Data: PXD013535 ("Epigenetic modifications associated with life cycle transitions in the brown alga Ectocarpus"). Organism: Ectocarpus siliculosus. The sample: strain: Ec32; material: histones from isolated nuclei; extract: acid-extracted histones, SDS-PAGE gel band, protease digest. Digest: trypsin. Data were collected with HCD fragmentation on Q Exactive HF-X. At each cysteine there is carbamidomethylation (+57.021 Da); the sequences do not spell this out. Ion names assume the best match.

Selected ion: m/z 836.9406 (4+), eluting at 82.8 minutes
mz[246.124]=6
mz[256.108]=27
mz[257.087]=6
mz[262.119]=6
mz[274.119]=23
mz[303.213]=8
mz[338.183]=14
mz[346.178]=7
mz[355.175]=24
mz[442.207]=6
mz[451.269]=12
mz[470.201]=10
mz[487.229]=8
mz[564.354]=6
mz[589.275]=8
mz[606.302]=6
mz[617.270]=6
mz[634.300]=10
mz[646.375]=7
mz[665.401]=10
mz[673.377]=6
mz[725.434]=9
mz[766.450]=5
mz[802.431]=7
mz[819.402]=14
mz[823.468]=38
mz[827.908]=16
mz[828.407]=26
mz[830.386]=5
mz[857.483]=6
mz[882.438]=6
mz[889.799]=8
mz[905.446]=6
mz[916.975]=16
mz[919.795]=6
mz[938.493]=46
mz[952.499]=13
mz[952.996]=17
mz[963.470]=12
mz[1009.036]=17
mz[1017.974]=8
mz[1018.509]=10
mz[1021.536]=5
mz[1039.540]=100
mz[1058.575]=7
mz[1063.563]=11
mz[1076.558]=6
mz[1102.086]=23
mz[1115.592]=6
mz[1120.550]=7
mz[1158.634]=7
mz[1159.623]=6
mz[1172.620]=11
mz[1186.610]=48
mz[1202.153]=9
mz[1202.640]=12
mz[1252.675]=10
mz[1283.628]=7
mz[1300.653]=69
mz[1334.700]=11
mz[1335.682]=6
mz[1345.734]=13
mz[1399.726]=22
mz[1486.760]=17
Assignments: y2 (303.213) | y6 (725.434) | y16 2+ (916.975) | y17 2+ (952.499) | y18 2+ (1009.036) | y19 2+ (1058.575) | y20 2+ (1102.086) | y21 2+ (1158.634) | y22 2+ (1202.153) | y23 2+ (1252.675) | y24 3+ (889.799) | b3-H2O (346.178) | b26-H2O 2+ (1399.726) | prec 3+ (1115.592) | y17 2+ isotope (952.996)
Candidate: LSYSNLYTSISVLAGHYASYGPKFPVPEKR, probability 0.90
PTMs: none | Monoisotopic mass: 3343.7241 Da | Precursor mass error: +2.7 ppm | Cleavages seen: 11 of 29 | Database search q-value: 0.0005 | Protein match: Photosystem II 11 kDa protein (PSB, D8LJ72) | Protein's organism: Ectocarpus siliculosus | Precursor neutral mass: 3343.733 Da
Apparently also in the isolation window: WSVNFTDGTTLLYR/2 at m/z 836.92, with b2 (274.119) | y2 (338.183) | y3 (451.269) | b4 (487.229) | y4 (564.354) | b5 (634.300) | y5 (665.401) | y6 (766.450) | y7 (823.468) | y8 (938.493) | y9 (1039.540) | y10 (1186.610) | y11 (1300.653) | y13 (1486.760)